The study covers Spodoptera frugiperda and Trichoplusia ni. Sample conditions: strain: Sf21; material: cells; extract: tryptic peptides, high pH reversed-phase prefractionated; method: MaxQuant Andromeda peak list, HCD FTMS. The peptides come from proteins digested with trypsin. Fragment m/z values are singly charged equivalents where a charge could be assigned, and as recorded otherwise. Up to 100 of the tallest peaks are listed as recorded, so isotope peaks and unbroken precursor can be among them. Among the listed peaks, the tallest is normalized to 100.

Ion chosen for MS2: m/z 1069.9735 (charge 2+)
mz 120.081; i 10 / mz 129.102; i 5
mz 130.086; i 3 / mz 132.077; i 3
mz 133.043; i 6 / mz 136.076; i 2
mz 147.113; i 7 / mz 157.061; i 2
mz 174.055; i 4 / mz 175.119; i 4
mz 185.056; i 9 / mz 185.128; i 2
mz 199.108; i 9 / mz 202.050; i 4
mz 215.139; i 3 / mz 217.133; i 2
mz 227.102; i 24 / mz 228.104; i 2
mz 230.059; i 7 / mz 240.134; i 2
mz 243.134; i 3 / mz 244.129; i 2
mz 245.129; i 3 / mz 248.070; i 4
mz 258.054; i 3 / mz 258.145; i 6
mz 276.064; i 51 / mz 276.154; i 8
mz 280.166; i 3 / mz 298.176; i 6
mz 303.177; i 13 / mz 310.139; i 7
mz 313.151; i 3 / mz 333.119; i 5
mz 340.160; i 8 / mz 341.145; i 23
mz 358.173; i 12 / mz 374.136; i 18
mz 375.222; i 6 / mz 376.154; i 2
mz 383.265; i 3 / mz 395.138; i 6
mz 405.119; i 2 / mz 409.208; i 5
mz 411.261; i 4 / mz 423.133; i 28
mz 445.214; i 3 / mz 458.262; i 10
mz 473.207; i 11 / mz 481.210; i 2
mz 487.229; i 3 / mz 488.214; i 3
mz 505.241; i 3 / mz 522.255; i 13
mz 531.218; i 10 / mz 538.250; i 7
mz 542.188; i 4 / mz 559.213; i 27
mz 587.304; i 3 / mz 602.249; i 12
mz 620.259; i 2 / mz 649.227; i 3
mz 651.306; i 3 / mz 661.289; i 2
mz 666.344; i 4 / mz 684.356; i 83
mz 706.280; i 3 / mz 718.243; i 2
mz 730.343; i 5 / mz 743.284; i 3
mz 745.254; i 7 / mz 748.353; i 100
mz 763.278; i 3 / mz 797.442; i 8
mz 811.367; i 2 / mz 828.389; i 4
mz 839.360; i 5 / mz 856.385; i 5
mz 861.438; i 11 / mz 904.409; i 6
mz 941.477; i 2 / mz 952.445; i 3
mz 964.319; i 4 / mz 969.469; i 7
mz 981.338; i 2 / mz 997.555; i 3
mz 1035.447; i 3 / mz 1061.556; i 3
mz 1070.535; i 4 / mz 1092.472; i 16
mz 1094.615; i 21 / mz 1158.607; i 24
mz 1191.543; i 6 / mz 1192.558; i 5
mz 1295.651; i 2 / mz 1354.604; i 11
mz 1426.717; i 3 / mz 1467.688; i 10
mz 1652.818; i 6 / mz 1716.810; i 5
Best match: C(cam)DFPENW(diox)PSLIPEM(ox)VEK (prob. 90%)
Mods: carbamidomethylation on C1, dioxidation on W7 and oxidation on M14 | Formula: C94H139N21O32S2 | Monoisotopic mass: 2137.9336 Da | Mass error: -0.6 ppm | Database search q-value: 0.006 | Measured neutral mass: 2137.932 Da | Residues whose order the peaks leave open: C1-D2, P4-E5, S9-L10
Assignments: 120.081 F immonium, 129.102 y1-H2O, 130.086 y1-NH3, 133.043 a1, 147.113 y1, 248.070 a2, 258.054 b2-H2O, 258.145 y2-H2O, 276.064 b2, 276.154 y2, 280.166 int. PSL-H2O, 298.176 int. PSL, 341.145 int. PEN, 374.136 int. PEM(ox), 375.222 y3, 376.154 int. EM(ox)V, 395.138 a3, 405.119 b3-H2O, 411.261 int. PSLI, 423.133 b3, 458.262 y4-CH4SO, 473.207 int. PEM(ox)V, 487.229 int. IPEM(ox), 488.214 int. FPEN, 522.255 y4, 559.213 int. PENW(diox), 587.304 y5-CH4SO, 602.249 int. PEM(ox)VE, 649.227 b5, 651.306 y5, 684.356 y6-CH4SO, 730.343 y6-H2O, 745.254 b6-H2O, 748.353 y6, 763.278 b6, 797.442 y7-CH4SO, 861.438 y7, 964.319 b7-NH3, 981.338 b7, 997.555 y9-CH4SO, 1061.556 y9, 1094.615 y10-CH4SO, 1158.607 y10, 1426.717 y12-CH4SO, 1652.818 y14-CH4SO, 1716.810 y14